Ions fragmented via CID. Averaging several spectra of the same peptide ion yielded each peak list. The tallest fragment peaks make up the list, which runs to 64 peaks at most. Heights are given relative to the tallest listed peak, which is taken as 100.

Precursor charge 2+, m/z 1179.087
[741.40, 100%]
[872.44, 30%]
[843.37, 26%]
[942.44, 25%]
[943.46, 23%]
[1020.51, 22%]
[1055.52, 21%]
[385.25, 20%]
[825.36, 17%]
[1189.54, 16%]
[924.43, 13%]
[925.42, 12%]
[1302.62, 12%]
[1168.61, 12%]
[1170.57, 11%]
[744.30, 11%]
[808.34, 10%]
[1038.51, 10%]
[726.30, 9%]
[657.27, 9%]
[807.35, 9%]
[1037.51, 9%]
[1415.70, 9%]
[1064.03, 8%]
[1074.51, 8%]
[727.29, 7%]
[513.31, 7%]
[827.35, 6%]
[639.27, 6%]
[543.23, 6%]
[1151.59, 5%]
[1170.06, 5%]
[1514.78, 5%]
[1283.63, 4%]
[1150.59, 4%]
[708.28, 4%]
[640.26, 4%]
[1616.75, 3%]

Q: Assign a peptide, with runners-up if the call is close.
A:
* ETSPQNSVVIIDMAMPMQPLR | 99%

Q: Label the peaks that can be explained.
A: y6 741.40, y7 872.44, b8 843.37, b9 942.44, b9 isotope 943.46, y18 2+ 1020.51, b10 1055.52, y3 385.25, b8-H2O 825.36, y10 1189.54, b9-H2O 924.43, b9-H2O isotope 925.42, y11 1302.62, b11 1168.61, precursor-NH3 2+ 1170.57, b7 744.30, b10-H2O isotope 1038.51, b7-H2O 726.30, b6 657.27, b10-H2O 1037.51, y12 1415.70, y19 2+ 1064.03, y9 1074.51, b7-H2O isotope 727.29, y4 513.31, b6-H2O 639.27, b5 543.23, b11-NH3 1151.59, precursor-H2O 2+ 1170.06, y13 1514.78, b12 1283.63, b11-H2O 1150.59, b15 1616.75

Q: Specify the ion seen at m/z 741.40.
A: Peak at m/z 741.40, assigned y6: the last 6 residues (PMQPLR), charge 1+.